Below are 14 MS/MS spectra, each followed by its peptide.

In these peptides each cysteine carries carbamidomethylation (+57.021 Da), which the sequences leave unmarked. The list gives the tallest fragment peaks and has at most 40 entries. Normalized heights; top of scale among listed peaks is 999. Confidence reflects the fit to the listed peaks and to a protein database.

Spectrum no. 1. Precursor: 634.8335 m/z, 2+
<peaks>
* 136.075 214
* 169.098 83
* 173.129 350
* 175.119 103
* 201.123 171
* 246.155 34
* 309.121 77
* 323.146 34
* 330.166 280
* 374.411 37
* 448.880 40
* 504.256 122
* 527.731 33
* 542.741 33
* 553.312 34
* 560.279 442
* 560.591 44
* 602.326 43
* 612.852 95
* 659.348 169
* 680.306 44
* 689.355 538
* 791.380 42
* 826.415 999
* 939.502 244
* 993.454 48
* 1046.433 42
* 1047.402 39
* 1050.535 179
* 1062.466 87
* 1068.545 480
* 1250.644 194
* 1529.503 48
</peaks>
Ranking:
1. TVEIHSNEIAR, probability 99%
Chemical formula: C53H89N17O19 | Matched intensity: 63% | Organism: Pseudomonas aeruginosa | Observed mass: 1267.652 Da
Assigned peaks:
<peaks>
* 136.075 214 <n/a>
* 169.098 83 <n/a>
* 173.129 350 <a2>
* 175.119 103 <y1>
* 201.123 171 <b2>
* 246.155 34 <y2>
* 309.121 77 <n/a>
* 323.146 34 <n/a>
* 330.166 280 <b3>
* 374.411 37 <n/a>
* 448.880 40 <n/a>
* 504.256 122 <n/a>
* 527.731 33 <n/a>
* 542.741 33 <n/a>
* 553.312 34 <n/a>
* 560.279 442 <n/a>
* 560.591 44 <n/a>
* 602.326 43 <y5>
* 612.852 95 <n/a>
* 659.348 169 <n/a>
* 680.306 44 <n/a>
* 689.355 538 <y6>
* 791.380 42 <n/a>
* 826.415 999 <y7>
* 939.502 244 <y8>
* 993.454 48 <n/a>
* 1046.433 42 <n/a>
* 1047.402 39 <n/a>
* 1050.535 179 <y9-H2O>
* 1062.466 87 <n/a>
* 1068.545 480 <y9>
* 1250.644 194 <n/a>
* 1529.503 48 <n/a>
</peaks>

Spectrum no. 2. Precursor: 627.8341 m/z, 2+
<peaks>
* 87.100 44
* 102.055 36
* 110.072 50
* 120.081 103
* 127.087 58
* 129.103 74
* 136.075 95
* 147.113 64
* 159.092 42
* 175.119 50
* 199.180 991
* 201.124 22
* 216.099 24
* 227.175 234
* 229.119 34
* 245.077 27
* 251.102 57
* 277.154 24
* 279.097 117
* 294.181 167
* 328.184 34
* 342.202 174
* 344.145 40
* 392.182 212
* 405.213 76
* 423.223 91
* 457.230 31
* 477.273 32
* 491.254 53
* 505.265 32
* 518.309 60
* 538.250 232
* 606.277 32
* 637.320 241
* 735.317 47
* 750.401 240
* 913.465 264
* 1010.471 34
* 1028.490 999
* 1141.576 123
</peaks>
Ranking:
1. LIDYLVDEFK, probability 99%
Chemical formula: C60H91N11O18 | Matched intensity: 91% | Organism: Pseudomonas aeruginosa | Observed mass: 1253.654 Da
Assigned peaks:
<peaks>
* 87.100 44 <n/a>
* 102.055 36 <imm. E>
* 110.072 50 <n/a>
* 120.081 103 <imm. F>
* 127.087 58 <n/a>
* 129.103 74 <y1-H2O>
* 136.075 95 <imm. Y>
* 147.113 64 <y1>
* 159.092 42 <n/a>
* 175.119 50 <n/a>
* 199.180 991 <a2>
* 201.124 22 <int ID-CO>
* 216.099 24 <n/a>
* 227.175 234 <b2>
* 229.119 34 <int ID>
* 245.077 27 <int DE>
* 251.102 57 <int DY-CO>
* 277.154 24 <y2-NH3>
* 279.097 117 <int DY>
* 294.181 167 <y2>
* 328.184 34 <int LVD>
* 342.202 174 <b3>
* 344.145 40 <int VDE>
* 392.182 212 <int IDY>
* 405.213 76 <y3-H2O>
* 423.223 91 <y3>
* 457.230 31 <int LVDE>
* 477.273 32 <a4>
* 491.254 53 <n/a>
* 505.265 32 <b4>
* 518.309 60 <n/a>
* 538.250 232 <y4>
* 606.277 32 <n/a>
* 637.320 241 <y5>
* 735.317 47 <n/a>
* 750.401 240 <y6>
* 913.465 264 <y7>
* 1010.471 34 <n/a>
* 1028.490 999 <y8>
* 1141.576 123 <y9>
</peaks>

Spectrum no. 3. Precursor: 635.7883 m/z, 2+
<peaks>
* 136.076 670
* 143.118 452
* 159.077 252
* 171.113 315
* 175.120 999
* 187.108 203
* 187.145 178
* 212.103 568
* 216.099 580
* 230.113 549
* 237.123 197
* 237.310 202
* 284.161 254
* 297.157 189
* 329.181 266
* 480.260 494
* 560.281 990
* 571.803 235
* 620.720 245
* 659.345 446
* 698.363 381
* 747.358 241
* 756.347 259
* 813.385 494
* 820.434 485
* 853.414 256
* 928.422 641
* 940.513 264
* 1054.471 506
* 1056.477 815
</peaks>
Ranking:
1. VDGADDAFAAYR, probability 99%
Chemical formula: C55H79N15O20 | Matched intensity: 37% | Observed mass: 1269.562 Da
Assigned peaks:
<peaks>
* 136.076 670 <imm. Y>
* 143.118 452 <n/a>
* 159.077 252 <n/a>
* 171.113 315 <n/a>
* 175.120 999 <y1>
* 187.108 203 <a2>
* 187.145 178 <n/a>
* 212.103 568 <n/a>
* 216.099 580 <n/a>
* 230.113 549 <n/a>
* 237.123 197 <n/a>
* 237.310 202 <n/a>
* 284.161 254 <n/a>
* 297.157 189 <n/a>
* 329.181 266 <n/a>
* 480.260 494 <y4>
* 560.281 990 <n/a>
* 571.803 235 <n/a>
* 620.720 245 <n/a>
* 659.345 446 <n/a>
* 698.363 381 <y6>
* 747.358 241 <n/a>
* 756.347 259 <n/a>
* 813.385 494 <y7>
* 820.434 485 <n/a>
* 853.414 256 <n/a>
* 928.422 641 <y8>
* 940.513 264 <n/a>
* 1054.471 506 <n/a>
* 1056.477 815 <y10>
</peaks>

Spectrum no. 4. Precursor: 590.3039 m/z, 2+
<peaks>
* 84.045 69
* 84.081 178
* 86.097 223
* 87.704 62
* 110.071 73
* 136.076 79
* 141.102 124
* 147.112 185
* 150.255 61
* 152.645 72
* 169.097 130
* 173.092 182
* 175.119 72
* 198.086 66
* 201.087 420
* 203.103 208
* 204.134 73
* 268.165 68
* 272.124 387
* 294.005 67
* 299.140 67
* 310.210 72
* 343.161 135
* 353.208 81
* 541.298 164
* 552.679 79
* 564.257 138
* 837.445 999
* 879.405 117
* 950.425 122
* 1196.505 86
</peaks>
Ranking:
1. AEAAPAQPEAPK, probability 90%
Chemical formula: C51H82N14O18 | Matched intensity: 61% | Organism: Pseudomonas aeruginosa | Observed mass: 1178.593 Da
Assigned peaks:
<peaks>
* 84.045 69 <imm. E-H2O>
* 84.081 178 <imm. K-NH3>
* 86.097 223 <n/a>
* 87.704 62 <n/a>
* 110.071 73 <n/a>
* 136.076 79 <n/a>
* 141.102 124 <int AP-CO>
* 147.112 185 <y1>
* 150.255 61 <n/a>
* 152.645 72 <n/a>
* 169.097 130 <int AP>
* 173.092 182 <a2>
* 175.119 72 <n/a>
* 198.086 66 <n/a>
* 201.087 420 <b2>
* 203.103 208 <n/a>
* 204.134 73 <n/a>
* 268.165 68 <n/a>
* 272.124 387 <b3>
* 294.005 67 <n/a>
* 299.140 67 <n/a>
* 310.210 72 <n/a>
* 343.161 135 <b4>
* 353.208 81 <n/a>
* 541.298 164 <y5>
* 552.679 79 <n/a>
* 564.257 138 <n/a>
* 837.445 999 <y8>
* 879.405 117 <n/a>
* 950.425 122 <n/a>
* 1196.505 86 <n/a>
</peaks>

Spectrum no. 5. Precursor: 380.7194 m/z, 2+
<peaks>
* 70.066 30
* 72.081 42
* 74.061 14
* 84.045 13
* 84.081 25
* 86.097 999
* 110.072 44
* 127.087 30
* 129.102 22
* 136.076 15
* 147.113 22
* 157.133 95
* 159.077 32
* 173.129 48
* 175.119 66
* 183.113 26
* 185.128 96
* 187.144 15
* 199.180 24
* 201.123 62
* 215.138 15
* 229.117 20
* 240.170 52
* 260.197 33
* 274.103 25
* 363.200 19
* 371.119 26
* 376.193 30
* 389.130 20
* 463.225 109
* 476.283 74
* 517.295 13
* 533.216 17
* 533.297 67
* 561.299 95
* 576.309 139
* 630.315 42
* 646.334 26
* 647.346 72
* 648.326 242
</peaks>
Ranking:
1. IALSGGSR, probability 99%
Chemical formula: C31H57N11O11 | Matched intensity: 63% | Organism: Pseudomonas aeruginosa | Observed mass: 759.424 Da
Assigned peaks:
<peaks>
* 70.066 30 <n/a>
* 72.081 42 <n/a>
* 74.061 14 <n/a>
* 84.045 13 <n/a>
* 84.081 25 <n/a>
* 86.097 999 <imm. L/I>
* 110.072 44 <n/a>
* 127.087 30 <n/a>
* 129.102 22 <n/a>
* 136.076 15 <n/a>
* 147.113 22 <n/a>
* 157.133 95 <a2>
* 159.077 32 <n/a>
* 173.129 48 <int LS-CO>
* 175.119 66 <y1>
* 183.113 26 <int LS-H2O>
* 185.128 96 <b2>
* 187.144 15 <n/a>
* 199.180 24 <n/a>
* 201.123 62 <int LS>
* 215.138 15 <n/a>
* 229.117 20 <n/a>
* 240.170 52 <n/a>
* 260.197 33 <n/a>
* 274.103 25 <n/a>
* 363.200 19 <n/a>
* 371.119 26 <n/a>
* 376.193 30 <y4>
* 389.130 20 <n/a>
* 463.225 109 <y5>
* 476.283 74 <n/a>
* 517.295 13 <n/a>
* 533.216 17 <n/a>
* 533.297 67 <n/a>
* 561.299 95 <n/a>
* 576.309 139 <y6>
* 630.315 42 <y7-NH3>
* 646.334 26 <n/a>
* 647.346 72 <y7>
* 648.326 242 <n/a>
</peaks>

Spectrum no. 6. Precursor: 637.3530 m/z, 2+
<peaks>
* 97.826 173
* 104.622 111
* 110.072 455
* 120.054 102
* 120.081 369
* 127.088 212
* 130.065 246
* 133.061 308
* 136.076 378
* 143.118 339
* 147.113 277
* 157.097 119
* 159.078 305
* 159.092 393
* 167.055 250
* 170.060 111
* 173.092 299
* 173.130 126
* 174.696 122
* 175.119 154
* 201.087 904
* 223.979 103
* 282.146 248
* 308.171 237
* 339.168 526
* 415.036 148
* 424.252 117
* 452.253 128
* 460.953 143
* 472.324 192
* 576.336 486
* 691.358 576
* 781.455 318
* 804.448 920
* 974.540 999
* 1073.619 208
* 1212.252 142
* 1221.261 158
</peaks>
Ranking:
1. EAVGLLDASTLGK, probability 99%
Chemical formula: C55H96N14O20 | Matched intensity: 53% | Observed mass: 1272.691 Da
Assigned peaks:
<peaks>
* 97.826 173 <n/a>
* 104.622 111 <n/a>
* 110.072 455 <n/a>
* 120.054 102 <n/a>
* 120.081 369 <n/a>
* 127.088 212 <n/a>
* 130.065 246 <n/a>
* 133.061 308 <n/a>
* 136.076 378 <n/a>
* 143.118 339 <n/a>
* 147.113 277 <y1>
* 157.097 119 <int VG>
* 159.078 305 <int AS>
* 159.092 393 <n/a>
* 167.055 250 <n/a>
* 170.060 111 <n/a>
* 173.092 299 <a2>
* 173.130 126 <n/a>
* 174.696 122 <n/a>
* 175.119 154 <n/a>
* 201.087 904 <b2>
* 223.979 103 <n/a>
* 282.146 248 <b3-H2O>
* 308.171 237 <n/a>
* 339.168 526 <b4-H2O>
* 415.036 148 <n/a>
* 424.252 117 <n/a>
* 452.253 128 <b5-H2O>
* 460.953 143 <n/a>
* 472.324 192 <n/a>
* 576.336 486 <y6>
* 691.358 576 <y7>
* 781.455 318 <n/a>
* 804.448 920 <y8>
* 974.540 999 <y10>
* 1073.619 208 <y11>
* 1212.252 142 <n/a>
* 1221.261 158 <n/a>
</peaks>

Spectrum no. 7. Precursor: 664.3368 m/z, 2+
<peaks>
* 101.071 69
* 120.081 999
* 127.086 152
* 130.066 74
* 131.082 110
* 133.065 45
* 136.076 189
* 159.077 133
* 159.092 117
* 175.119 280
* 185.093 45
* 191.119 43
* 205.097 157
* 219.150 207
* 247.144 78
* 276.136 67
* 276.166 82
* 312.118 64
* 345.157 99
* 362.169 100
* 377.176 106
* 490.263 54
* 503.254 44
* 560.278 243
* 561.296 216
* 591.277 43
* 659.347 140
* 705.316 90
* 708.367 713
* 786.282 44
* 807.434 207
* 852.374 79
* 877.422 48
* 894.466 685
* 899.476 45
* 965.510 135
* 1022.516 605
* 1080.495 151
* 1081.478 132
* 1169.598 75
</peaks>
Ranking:
1. SAFGASVFALSDR, probability 99%
Chemical formula: C59H90N16O19 | Matched intensity: 71% | Observed mass: 1326.659 Da
Assigned peaks:
<peaks>
* 101.071 69 <n/a>
* 120.081 999 <imm. F>
* 127.086 152 <n/a>
* 130.066 74 <n/a>
* 131.082 110 <a2>
* 133.065 45 <n/a>
* 136.076 189 <n/a>
* 159.077 133 <b2>
* 159.092 117 <n/a>
* 175.119 280 <y1>
* 185.093 45 <n/a>
* 191.119 43 <n/a>
* 205.097 157 <int FG>
* 219.150 207 <int VF-CO>
* 247.144 78 <int VF>
* 276.136 67 <int AFG>
* 276.166 82 <n/a>
* 312.118 64 <n/a>
* 345.157 99 <b4-H2O>
* 362.169 100 <n/a>
* 377.176 106 <y3>
* 490.263 54 <y4>
* 503.254 44 <y10-NH3(2+)>
* 560.278 243 <n/a>
* 561.296 216 <y5>
* 591.277 43 <n/a>
* 659.347 140 <n/a>
* 705.316 90 <n/a>
* 708.367 713 <y6>
* 786.282 44 <n/a>
* 807.434 207 <y7>
* 852.374 79 <n/a>
* 877.422 48 <n/a>
* 894.466 685 <y8>
* 899.476 45 <n/a>
* 965.510 135 <y9>
* 1022.516 605 <y10>
* 1080.495 151 <n/a>
* 1081.478 132 <n/a>
* 1169.598 75 <y11>
</peaks>

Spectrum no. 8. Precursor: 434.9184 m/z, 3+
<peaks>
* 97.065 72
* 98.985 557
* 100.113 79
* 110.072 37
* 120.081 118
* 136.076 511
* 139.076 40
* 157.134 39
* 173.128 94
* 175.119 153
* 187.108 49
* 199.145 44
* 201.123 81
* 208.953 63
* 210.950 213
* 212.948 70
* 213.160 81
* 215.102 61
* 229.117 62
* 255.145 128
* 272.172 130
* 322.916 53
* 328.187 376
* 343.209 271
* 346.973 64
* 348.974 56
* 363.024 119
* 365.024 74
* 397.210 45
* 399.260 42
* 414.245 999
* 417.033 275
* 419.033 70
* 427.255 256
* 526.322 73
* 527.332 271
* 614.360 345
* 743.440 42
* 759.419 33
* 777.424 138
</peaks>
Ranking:
1. VDLVVYSLAAPR, probability 99%
Chemical formula: C60H99N15O17 | Matched intensity: 67% | Organism: Pseudomonas aeruginosa | Observed mass: 1301.733 Da
Assigned peaks:
<peaks>
* 97.065 72 <n/a>
* 98.985 557 <n/a>
* 100.113 79 <n/a>
* 110.072 37 <n/a>
* 120.081 118 <n/a>
* 136.076 511 <imm. Y>
* 139.076 40 <n/a>
* 157.134 39 <n/a>
* 173.128 94 <int SL-CO>
* 175.119 153 <y1>
* 187.108 49 <a2>
* 199.145 44 <int VV>
* 201.123 81 <int SL>
* 208.953 63 <n/a>
* 210.950 213 <n/a>
* 212.948 70 <n/a>
* 213.160 81 <int LV>
* 215.102 61 <b2>
* 229.117 62 <int DL>
* 255.145 128 <y2-NH3>
* 272.172 130 <y2>
* 322.916 53 <n/a>
* 328.187 376 <b3>
* 343.209 271 <y3>
* 346.973 64 <n/a>
* 348.974 56 <n/a>
* 363.024 119 <n/a>
* 365.024 74 <n/a>
* 397.210 45 <n/a>
* 399.260 42 <a4>
* 414.245 999 <y4>
* 417.033 275 <n/a>
* 419.033 70 <n/a>
* 427.255 256 <b4>
* 526.322 73 <b5>
* 527.332 271 <y5>
* 614.360 345 <y6>
* 743.440 42 <n/a>
* 759.419 33 <y7-H2O>
* 777.424 138 <y7>
</peaks>

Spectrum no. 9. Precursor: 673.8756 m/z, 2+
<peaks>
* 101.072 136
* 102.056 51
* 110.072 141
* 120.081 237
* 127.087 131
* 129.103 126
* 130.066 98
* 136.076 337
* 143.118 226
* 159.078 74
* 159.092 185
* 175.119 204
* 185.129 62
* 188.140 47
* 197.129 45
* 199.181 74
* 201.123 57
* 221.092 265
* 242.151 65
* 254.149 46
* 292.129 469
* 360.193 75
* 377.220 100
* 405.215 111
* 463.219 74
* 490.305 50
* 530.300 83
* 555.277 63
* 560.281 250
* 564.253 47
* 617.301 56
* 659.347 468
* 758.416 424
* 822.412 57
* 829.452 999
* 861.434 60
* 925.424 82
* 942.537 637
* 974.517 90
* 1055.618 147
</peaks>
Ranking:
1. YGALLAVEQLNR, probability 99%
Chemical formula: C60H99N17O18 | Matched intensity: 66% | Organism: Pseudomonas aeruginosa | Observed mass: 1345.737 Da
Assigned peaks:
<peaks>
* 101.072 136 <imm. Q>
* 102.056 51 <imm. E>
* 110.072 141 <n/a>
* 120.081 237 <n/a>
* 127.087 131 <n/a>
* 129.103 126 <n/a>
* 130.066 98 <n/a>
* 136.076 337 <imm. Y>
* 143.118 226 <n/a>
* 159.078 74 <n/a>
* 159.092 185 <n/a>
* 175.119 204 <y1>
* 185.129 62 <int AL>
* 188.140 47 <n/a>
* 197.129 45 <n/a>
* 199.181 74 <n/a>
* 201.123 57 <n/a>
* 221.092 265 <b2>
* 242.151 65 <int QL>
* 254.149 46 <n/a>
* 292.129 469 <b3>
* 360.193 75 <n/a>
* 377.220 100 <a4>
* 405.215 111 <b4>
* 463.219 74 <n/a>
* 490.305 50 <n/a>
* 530.300 83 <y4>
* 555.277 63 <n/a>
* 560.281 250 <n/a>
* 564.253 47 <n/a>
* 617.301 56 <n/a>
* 659.347 468 <y5>
* 758.416 424 <y6>
* 822.412 57 <n/a>
* 829.452 999 <y7>
* 861.434 60 <n/a>
* 925.424 82 <n/a>
* 942.537 637 <y8>
* 974.517 90 <n/a>
* 1055.618 147 <y9>
</peaks>

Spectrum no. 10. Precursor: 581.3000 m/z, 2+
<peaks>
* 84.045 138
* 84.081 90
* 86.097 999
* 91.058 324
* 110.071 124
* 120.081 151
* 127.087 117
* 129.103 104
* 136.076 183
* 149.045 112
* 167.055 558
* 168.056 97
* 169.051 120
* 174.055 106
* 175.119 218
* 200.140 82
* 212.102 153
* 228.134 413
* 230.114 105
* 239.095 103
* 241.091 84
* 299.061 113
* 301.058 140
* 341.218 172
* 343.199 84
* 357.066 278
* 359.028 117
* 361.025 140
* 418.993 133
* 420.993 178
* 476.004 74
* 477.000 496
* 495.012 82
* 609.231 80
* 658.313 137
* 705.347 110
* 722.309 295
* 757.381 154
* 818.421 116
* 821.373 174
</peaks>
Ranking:
1. LNLVIDDGM(ox)R, probability 99%
Chemical formula: C48H84N14O17S | Matched intensity: 37% | Organism: Pseudomonas aeruginosa | Observed mass: 1160.585 Da
Assigned peaks:
<peaks>
* 84.045 138 <n/a>
* 84.081 90 <n/a>
* 86.097 999 <imm. L/I>
* 91.058 324 <n/a>
* 110.071 124 <n/a>
* 120.081 151 <n/a>
* 127.087 117 <n/a>
* 129.103 104 <n/a>
* 136.076 183 <n/a>
* 149.045 112 <n/a>
* 167.055 558 <n/a>
* 168.056 97 <n/a>
* 169.051 120 <n/a>
* 174.055 106 <n/a>
* 175.119 218 <y1>
* 200.140 82 <a2>
* 212.102 153 <n/a>
* 228.134 413 <b2>
* 230.114 105 <n/a>
* 239.095 103 <n/a>
* 241.091 84 <n/a>
* 299.061 113 <n/a>
* 301.058 140 <n/a>
* 341.218 172 <b3>
* 343.199 84 <n/a>
* 357.066 278 <n/a>
* 359.028 117 <n/a>
* 361.025 140 <n/a>
* 418.993 133 <n/a>
* 420.993 178 <n/a>
* 476.004 74 <n/a>
* 477.000 496 <n/a>
* 495.012 82 <n/a>
* 609.231 80 <y5>
* 658.313 137 <y6-CH4SO>
* 705.347 110 <n/a>
* 722.309 295 <y6>
* 757.381 154 <y7-CH4SO>
* 818.421 116 <n/a>
* 821.373 174 <y7>
</peaks>

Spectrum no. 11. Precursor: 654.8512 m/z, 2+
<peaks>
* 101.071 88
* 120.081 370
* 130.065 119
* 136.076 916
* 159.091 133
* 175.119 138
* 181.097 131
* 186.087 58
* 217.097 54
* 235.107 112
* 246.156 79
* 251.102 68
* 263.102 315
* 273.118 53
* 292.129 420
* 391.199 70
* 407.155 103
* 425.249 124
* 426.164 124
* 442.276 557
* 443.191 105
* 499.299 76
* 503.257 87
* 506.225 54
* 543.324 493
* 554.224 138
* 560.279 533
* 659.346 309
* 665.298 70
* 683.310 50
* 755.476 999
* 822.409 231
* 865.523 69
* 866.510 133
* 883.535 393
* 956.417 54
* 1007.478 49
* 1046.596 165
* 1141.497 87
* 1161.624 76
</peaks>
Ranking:
1. FDYQVLTPGLR, probability 99%
Chemical formula: C61H93N15O17 | Matched intensity: 71% | Observed mass: 1307.688 Da
Assigned peaks:
<peaks>
* 101.071 88 <imm. Q>
* 120.081 370 <imm. F>
* 130.065 119 <n/a>
* 136.076 916 <imm. Y>
* 159.091 133 <n/a>
* 175.119 138 <y1>
* 181.097 131 <n/a>
* 186.087 58 <n/a>
* 217.097 54 <n/a>
* 235.107 112 <a2>
* 246.156 79 <n/a>
* 251.102 68 <n/a>
* 263.102 315 <b2>
* 273.118 53 <n/a>
* 292.129 420 <int YQ>
* 391.199 70 <int YQV>
* 407.155 103 <int DYQ>
* 425.249 124 <y4-NH3>
* 426.164 124 <b3>
* 442.276 557 <y4>
* 443.191 105 <n/a>
* 499.299 76 <n/a>
* 503.257 87 <n/a>
* 506.225 54 <int DYQV>
* 543.324 493 <y5>
* 554.224 138 <b4>
* 560.279 533 <n/a>
* 659.346 309 <n/a>
* 665.298 70 <n/a>
* 683.310 50 <n/a>
* 755.476 999 <y7>
* 822.409 231 <n/a>
* 865.523 69 <y8-H2O>
* 866.510 133 <y8-NH3>
* 883.535 393 <y8>
* 956.417 54 <n/a>
* 1007.478 49 <n/a>
* 1046.596 165 <y9>
* 1141.497 87 <n/a>
* 1161.624 76 <y10>
</peaks>

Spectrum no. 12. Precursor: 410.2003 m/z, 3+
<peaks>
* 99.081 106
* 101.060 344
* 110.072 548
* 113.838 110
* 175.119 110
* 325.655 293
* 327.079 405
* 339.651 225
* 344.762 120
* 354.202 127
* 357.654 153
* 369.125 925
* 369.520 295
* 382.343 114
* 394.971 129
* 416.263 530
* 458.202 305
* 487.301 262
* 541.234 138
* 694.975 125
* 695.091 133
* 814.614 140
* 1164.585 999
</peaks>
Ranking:
1. RGEDM(ox)HAAVAR, probability 90%
Chemical formula: C48H81N19O17S | Matched intensity: 29% | Observed mass: 1227.579 Da
Assigned peaks:
<peaks>
* 99.081 106 <n/a>
* 101.060 344 <n/a>
* 110.072 548 <imm. H>
* 113.838 110 <n/a>
* 175.119 110 <y1>
* 325.655 293 <n/a>
* 327.079 405 <n/a>
* 339.651 225 <n/a>
* 344.762 120 <n/a>
* 354.202 127 <n/a>
* 357.654 153 <n/a>
* 369.125 925 <n/a>
* 369.520 295 <n/a>
* 382.343 114 <n/a>
* 394.971 129 <n/a>
* 416.263 530 <y4>
* 458.202 305 <b4>
* 487.301 262 <y5>
* 541.234 138 <b5-CH4SO>
* 694.975 125 <n/a>
* 695.091 133 <n/a>
* 814.614 140 <n/a>
* 1164.585 999 <n/a>
</peaks>

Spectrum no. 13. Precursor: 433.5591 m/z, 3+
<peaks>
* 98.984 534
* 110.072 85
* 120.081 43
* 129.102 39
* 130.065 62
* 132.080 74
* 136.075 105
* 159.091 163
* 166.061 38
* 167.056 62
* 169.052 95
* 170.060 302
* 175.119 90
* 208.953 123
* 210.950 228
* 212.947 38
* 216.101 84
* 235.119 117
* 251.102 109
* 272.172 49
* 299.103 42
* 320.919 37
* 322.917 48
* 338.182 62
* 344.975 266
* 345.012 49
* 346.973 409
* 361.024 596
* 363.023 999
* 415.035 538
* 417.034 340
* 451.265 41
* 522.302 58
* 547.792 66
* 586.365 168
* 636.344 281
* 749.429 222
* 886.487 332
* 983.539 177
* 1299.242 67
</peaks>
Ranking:
1. WEPHLNALYR, probability 99%
Chemical formula: C61H87N17O15 | Matched intensity: 23% | Observed mass: 1297.655 Da
Assigned peaks:
<peaks>
* 98.984 534 <n/a>
* 110.072 85 <imm. H>
* 120.081 43 <n/a>
* 129.102 39 <n/a>
* 130.065 62 <n/a>
* 132.080 74 <n/a>
* 136.075 105 <imm. Y>
* 159.091 163 <imm. W>
* 166.061 38 <n/a>
* 167.056 62 <n/a>
* 169.052 95 <n/a>
* 170.060 302 <n/a>
* 175.119 90 <y1>
* 208.953 123 <n/a>
* 210.950 228 <n/a>
* 212.947 38 <n/a>
* 216.101 84 <n/a>
* 235.119 117 <n/a>
* 251.102 109 <n/a>
* 272.172 49 <n/a>
* 299.103 42 <n/a>
* 320.919 37 <n/a>
* 322.917 48 <n/a>
* 338.182 62 <y2>
* 344.975 266 <n/a>
* 345.012 49 <n/a>
* 346.973 409 <n/a>
* 361.024 596 <n/a>
* 363.023 999 <n/a>
* 415.035 538 <n/a>
* 417.034 340 <n/a>
* 451.265 41 <y3>
* 522.302 58 <y4>
* 547.792 66 <y9-H2O(2+)>
* 586.365 168 <n/a>
* 636.344 281 <y5>
* 749.429 222 <y6>
* 886.487 332 <y7>
* 983.539 177 <y8>
* 1299.242 67 <n/a>
</peaks>

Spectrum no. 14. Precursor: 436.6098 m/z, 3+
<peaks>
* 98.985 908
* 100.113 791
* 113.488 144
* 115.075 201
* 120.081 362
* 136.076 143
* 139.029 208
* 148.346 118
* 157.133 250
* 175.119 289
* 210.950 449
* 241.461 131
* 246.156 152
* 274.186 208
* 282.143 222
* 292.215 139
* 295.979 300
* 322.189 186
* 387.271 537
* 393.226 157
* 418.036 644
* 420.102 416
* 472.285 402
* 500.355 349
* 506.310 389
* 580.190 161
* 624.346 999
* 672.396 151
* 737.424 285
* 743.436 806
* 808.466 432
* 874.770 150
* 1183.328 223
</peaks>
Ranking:
1. ALRPADIAILVR, probability 99%
Chemical formula: C59H106N18O15 | Matched intensity: 31% | Observed mass: 1306.808 Da
Assigned peaks:
<peaks>
* 98.985 908 <n/a>
* 100.113 791 <n/a>
* 113.488 144 <n/a>
* 115.075 201 <n/a>
* 120.081 362 <n/a>
* 136.076 143 <n/a>
* 139.029 208 <n/a>
* 148.346 118 <n/a>
* 157.133 250 <a2>
* 175.119 289 <y1>
* 210.950 449 <n/a>
* 241.461 131 <n/a>
* 246.156 152 <b5-H2O(2+)>
* 274.186 208 <y2>
* 282.143 222 <n/a>
* 292.215 139 <n/a>
* 295.979 300 <n/a>
* 322.189 186 <n/a>
* 387.271 537 <y3>
* 393.226 157 <n/a>
* 418.036 644 <n/a>
* 420.102 416 <n/a>
* 472.285 402 <n/a>
* 500.355 349 <y4>
* 506.310 389 <n/a>
* 580.190 161 <n/a>
* 624.346 999 <b6>
* 672.396 151 <n/a>
* 737.424 285 <b7>
* 743.436 806 <n/a>
* 808.466 432 <b8>
* 874.770 150 <n/a>
* 1183.328 223 <n/a>
</peaks>

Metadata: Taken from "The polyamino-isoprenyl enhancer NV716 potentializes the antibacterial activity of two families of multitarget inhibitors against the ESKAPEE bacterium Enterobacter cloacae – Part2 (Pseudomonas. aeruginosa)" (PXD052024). The sample derives from Pseudomonas aeruginosa BWHPSA046. Digestion enzyme: trypsin. Tandem mass spectra were obtained on Q Exactive Plus. Note that fragments of known charge are reported as if singly charged.